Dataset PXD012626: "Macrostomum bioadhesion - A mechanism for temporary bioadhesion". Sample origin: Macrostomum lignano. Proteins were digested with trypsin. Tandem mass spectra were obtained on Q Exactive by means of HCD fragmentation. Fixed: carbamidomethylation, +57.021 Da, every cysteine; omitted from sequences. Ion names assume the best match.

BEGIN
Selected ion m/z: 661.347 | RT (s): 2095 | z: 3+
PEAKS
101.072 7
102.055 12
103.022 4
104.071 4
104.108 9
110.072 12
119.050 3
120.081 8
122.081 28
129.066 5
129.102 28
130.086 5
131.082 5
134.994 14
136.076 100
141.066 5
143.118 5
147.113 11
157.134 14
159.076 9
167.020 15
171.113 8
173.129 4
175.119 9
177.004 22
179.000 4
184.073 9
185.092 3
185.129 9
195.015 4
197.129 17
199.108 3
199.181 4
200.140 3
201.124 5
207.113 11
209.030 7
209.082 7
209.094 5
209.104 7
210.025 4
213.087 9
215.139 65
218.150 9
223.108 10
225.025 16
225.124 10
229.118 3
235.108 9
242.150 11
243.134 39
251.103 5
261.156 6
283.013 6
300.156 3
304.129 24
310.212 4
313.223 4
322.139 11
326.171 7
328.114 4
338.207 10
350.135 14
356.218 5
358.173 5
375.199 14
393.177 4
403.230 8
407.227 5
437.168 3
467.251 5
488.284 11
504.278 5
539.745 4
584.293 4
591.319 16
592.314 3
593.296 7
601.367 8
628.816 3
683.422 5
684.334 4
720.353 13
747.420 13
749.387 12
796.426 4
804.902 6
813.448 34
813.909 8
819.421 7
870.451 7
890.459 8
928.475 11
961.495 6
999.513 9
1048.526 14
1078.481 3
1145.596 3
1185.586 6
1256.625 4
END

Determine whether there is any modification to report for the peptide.
No reportable modification.

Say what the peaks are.
147.11	y1 +K
218.15	y2 +A
403.23	y4 +GQ
504.28	y5 +T
720.35	y7 +ES
819.42	y8 +V
890.46	y9 +A
961.50	y10 +A
1048.53	y11 +S
1185.59	y12 +H
593.30	y12 2+
1256.63	y13 +A
628.82	y13 2+
749.39	y15 2+ +LQ
813.91	y16 2+ +E
870.45	y17 2+ +L
243.13	b2 +EL
356.22	b3 +L
129.10	y1-H2O
130.09	y1-NH3
200.14	y2-H2O
201.12	y2-NH3
584.29	y12-H2O 2+
684.33	y14-NH3 2+
804.90	y16-H2O 2+
225.12	b2-H2O
338.21	b3-H2O
467.25	b4-H2O
1145.60	b11-H2O
102.06	a1
215.14	a2
242.15	AAV internal
300.16	AVE internal
358.17	TGQA internal
101.07	Q immonium
110.07	H immonium

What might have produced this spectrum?
ELLELQAHSAAVESTGQAK
P(correct): 99%

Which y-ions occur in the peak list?
y1, y2, y4, y5, y7, y8, y9, y10, y11, y12, y13, y15, y16 and y17.